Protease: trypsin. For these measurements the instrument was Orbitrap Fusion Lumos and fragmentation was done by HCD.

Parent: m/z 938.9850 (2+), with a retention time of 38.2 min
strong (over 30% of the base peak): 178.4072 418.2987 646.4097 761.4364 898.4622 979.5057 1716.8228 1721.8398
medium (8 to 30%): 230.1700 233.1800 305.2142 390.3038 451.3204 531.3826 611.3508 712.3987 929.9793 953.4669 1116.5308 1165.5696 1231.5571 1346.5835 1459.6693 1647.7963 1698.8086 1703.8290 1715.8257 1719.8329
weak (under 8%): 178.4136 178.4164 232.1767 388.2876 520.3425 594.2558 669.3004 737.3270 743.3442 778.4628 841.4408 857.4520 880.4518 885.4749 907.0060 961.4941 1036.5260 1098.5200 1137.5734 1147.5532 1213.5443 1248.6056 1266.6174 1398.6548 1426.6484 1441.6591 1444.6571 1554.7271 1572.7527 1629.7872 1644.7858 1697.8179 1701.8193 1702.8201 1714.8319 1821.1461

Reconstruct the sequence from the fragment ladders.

The 2+ precursor ion, m/z 938.9850, has neutral mass 1875.955 Da.

y series, reading in from the C-terminus, initial value water plus a proton (19.018):
y1 451.3204: +432.3026 = K(+304.21)
y2 611.3508: +160.0304 = C(+57.02)
y3 712.3987: +101.0479 = T
y4 841.4408: +129.0421 = E
y5 898.4622: +57.0214 = G
y? 1116.5308: +218.0686 = a mass that would fit A + M(+15.99), or M + S
y? 1231.5571: +115.0263 = D
y? 1346.5835: +115.0264 = D
y? 1459.6693: +113.0858 = L/I
Between the last y ion and the whole peptide (MH+): 417.29 = L/I with the terminal +304.21

b ladder as read from the N-terminus, with a proton (1.007) as the base:
b1 418.2987: +417.2914 = L/I with the terminal +304.21
b2 531.3826: +113.0839 = L/I
b3 646.4097: +115.0271 = D
b4 761.4364: +115.0267 = D
b? 979.5057: +218.0693 = a mass that would fit A + M(+15.99), or M + S
b? 1036.5260: +57.0203 = G
b? 1165.5696: +129.0436 = E
b? 1266.6174: +101.0478 = T
b? 1426.6484: +160.0310 = C(+57.02)
Step from the final b ion to the whole peptide (MH+ - H2O): 432.30 = K(+304.21)

The steps fix (+304.21)-LLDD(218.0693 Da)GETC(+57.02)K(+304.21), where a mass stands for residues that they leave open. Read L as L or I.

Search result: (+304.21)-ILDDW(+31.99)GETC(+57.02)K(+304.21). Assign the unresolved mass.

W(+31.99) accounts for the 218.0693 gap (calc. 218.069).
Calculated mass 1875.953 Da; observed 1875.955 Da.

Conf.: high, 90%
Identified fragments: 305.2142 tag ion; 390.3038 a1; 418.2987 b1; 451.3204 y1; 531.3826 b2; 611.3508 y2; 646.4097 b3; 712.3987 y3; 761.4364 b4; 841.4408 y4; 880.4518 y5-18; 898.4622 y5; 929.9793 precursor-18^2+; 961.4941 b5-18; 979.5057 b5; 1036.5260 b6; 1098.5200 y6-18; 1116.5308 y6; 1137.5734 a7; 1147.5532 b7-18; 1165.5696 b7; 1213.5443 y7-18; 1231.5571 y7; 1248.6056 b8-18; 1266.6174 b8; 1346.5835 y8; 1398.6548 a9; 1426.6484 b9; 1441.6591 y9-18; 1459.6693 y9